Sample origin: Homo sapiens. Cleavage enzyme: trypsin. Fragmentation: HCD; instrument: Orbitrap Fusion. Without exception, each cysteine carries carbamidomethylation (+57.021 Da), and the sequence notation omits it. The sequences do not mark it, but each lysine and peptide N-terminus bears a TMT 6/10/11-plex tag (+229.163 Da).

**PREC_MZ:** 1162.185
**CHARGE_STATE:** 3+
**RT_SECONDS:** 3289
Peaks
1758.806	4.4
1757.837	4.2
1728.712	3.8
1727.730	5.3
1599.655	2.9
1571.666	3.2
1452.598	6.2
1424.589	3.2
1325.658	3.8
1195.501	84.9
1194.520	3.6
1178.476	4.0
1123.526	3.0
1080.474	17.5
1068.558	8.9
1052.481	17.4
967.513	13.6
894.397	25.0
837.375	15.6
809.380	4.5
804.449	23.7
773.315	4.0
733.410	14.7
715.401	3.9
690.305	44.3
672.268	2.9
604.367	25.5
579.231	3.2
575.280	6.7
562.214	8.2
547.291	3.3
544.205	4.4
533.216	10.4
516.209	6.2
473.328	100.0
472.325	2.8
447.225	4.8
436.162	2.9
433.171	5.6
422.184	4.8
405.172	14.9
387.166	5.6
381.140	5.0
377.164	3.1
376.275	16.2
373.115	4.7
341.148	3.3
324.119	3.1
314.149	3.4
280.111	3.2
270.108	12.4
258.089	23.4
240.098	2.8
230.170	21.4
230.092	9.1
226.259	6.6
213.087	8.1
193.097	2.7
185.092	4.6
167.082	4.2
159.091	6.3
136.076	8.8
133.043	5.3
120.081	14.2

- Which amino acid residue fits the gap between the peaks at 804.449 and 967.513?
  With a residue mass of 163.063, tyrosine (Y) matches the gap of 163.064.

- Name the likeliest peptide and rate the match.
  GCQDFGWDPCFQPDGYEQTYAEMPK
Estimated confidence: 99%

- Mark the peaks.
  120.081 F immonium, 133.043 C(cam) immonium, 136.076 Y immonium, 159.091 W immonium, 185.092 int DP-CO, 213.087 int DP, 230.170 tag ion, 258.089 int PC, 270.108 int PDG, 341.148 int QPD, 373.115 int DPC, 376.275 y1, 433.171 int PDGY, 436.162 int CFQ, 447.225 b2, 473.328 y2, 533.216 int PCFQ, 547.291 a3, 562.214 int PDGYE, 575.280 b3, 604.367 y3, 690.305 b4, 715.401 y4-H2O, 733.410 y4, 804.449 y5, 809.380 a5, 837.375 b5, 894.397 b6, 967.513 y6, 1052.481 a7, 1068.558 y7, 1080.474 b7, 1178.476 b8-NH3, 1194.520 y18-NH3^2, 1195.501 b8, 1325.658 y9, 1424.589 a10, 1452.598 b10, 1571.666 a11, 1599.655 b11, 1757.837 y13